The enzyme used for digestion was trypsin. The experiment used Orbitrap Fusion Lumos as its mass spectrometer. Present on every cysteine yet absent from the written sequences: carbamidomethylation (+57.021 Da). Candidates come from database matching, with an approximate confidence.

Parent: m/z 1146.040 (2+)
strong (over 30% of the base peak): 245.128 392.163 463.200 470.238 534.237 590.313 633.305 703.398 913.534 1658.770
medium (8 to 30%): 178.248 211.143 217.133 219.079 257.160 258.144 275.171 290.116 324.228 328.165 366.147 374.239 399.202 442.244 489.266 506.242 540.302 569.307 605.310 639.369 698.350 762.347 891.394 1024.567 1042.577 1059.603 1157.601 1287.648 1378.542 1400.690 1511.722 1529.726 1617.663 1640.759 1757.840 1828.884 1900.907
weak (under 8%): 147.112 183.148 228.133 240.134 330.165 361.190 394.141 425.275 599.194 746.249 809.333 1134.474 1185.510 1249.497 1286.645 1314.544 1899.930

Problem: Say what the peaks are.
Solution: y1+ = 147.112, y2+ = 275.171, y3+ = 374.239, y4+ = 489.266, y5+ = 590.313, y6+ = 703.398, y8+ = 913.534, y9+ = 1042.577, y10+ = 1157.601, y11+ = 1286.645, y12+ = 1400.690, y13+ = 1529.726, y14+ = 1658.770, y15+ = 1757.840, y16+ = 1828.884, y17+ = 1899.930, b2+ = 245.128, b3+ = 392.163, b4+ = 463.200, b5+ = 534.237, b6+ = 633.305, b7+ = 762.347, b8+ = 891.394, b10+ = 1134.474, b11+ = 1249.497, b12+ = 1378.542, y2-H2O+ = 257.160, y2-NH3+ = 258.144, y9-H2O+ = 1024.567, y13-H2O+ = 1511.722, y14-H2O+ = 1640.759, b3-CH4SO+ = 328.165, b4-CH4SO+ = 399.202, b5-CH4SO+ = 470.238, b6-CH4SO+ = 569.307, b7-CH4SO+ = 698.350, b11-CH4SO+ = 1185.510, b12-CH4SO+ = 1314.544, a2+ = 217.133, a5+ = 506.242, a6+ = 605.310, int(PI-CO) = 183.148, int(PI) = 211.143, int(M[Oxidation]A) = 219.079, int(VQ) = 228.133, int(M[Oxidation]AA) = 290.116, int(PII) = 324.228, int(ITD) = 330.165, int(FM[Oxidation]A) = 366.147, int(PIIT) = 425.275, int(PIITD) = 540.302, int(PIITDV) = 639.369

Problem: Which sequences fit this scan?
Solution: PFM[Oxidation]AAVEENEDEPIITDVQK [secure, 99%]

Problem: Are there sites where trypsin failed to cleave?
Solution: None present.

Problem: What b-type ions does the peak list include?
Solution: b2, b3, b4, b5, b6, b7, b8, b10, b11 and b12.

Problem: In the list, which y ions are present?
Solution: y1, y2, y3, y4, y5, y6, y8, y9, y10, y11, y12, y13, y14, y15, y16 and y17.

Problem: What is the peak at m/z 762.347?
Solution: The ion at m/z 762.347 is b7+, corresponding to the first 7 residues (PFMAAVE), charge 1+.